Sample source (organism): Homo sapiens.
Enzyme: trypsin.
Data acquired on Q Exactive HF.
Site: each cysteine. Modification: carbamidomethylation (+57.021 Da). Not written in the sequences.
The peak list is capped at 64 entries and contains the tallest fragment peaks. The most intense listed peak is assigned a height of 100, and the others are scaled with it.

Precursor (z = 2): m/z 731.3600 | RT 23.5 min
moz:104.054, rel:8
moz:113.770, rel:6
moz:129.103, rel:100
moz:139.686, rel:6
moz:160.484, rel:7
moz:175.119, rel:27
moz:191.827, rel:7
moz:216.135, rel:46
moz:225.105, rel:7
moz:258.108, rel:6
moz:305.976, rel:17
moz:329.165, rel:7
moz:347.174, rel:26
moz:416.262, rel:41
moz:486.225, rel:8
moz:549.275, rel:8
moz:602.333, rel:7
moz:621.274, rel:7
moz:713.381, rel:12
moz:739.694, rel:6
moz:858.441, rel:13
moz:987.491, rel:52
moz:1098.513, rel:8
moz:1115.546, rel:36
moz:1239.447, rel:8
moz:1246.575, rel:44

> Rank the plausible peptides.
SKMQEQQADLQR
Probability: 0.99

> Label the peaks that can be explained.
- imm. M, 104.054
- y1, 175.119
- b2, 216.135
- QE internal, 258.108
- b3-H2O, 329.165
- b3, 347.174
- y3, 416.262
- y9-H2O++, 549.275
- y5, 602.333
- y7, 858.441
- y8, 987.491
- y9-NH3, 1098.513
- y9, 1115.546
- y10, 1246.575

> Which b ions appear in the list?
b2 and b3.

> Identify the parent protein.
Dynactin subunit 1 (DCTN1, Q14203), residues 263 to 274.

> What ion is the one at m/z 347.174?
m/z 347.174 = b3; the first 3 residues (SKM), charge 1+.

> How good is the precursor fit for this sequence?
Calculation gives m/z 731.3594, hence an error of +0.9 ppm.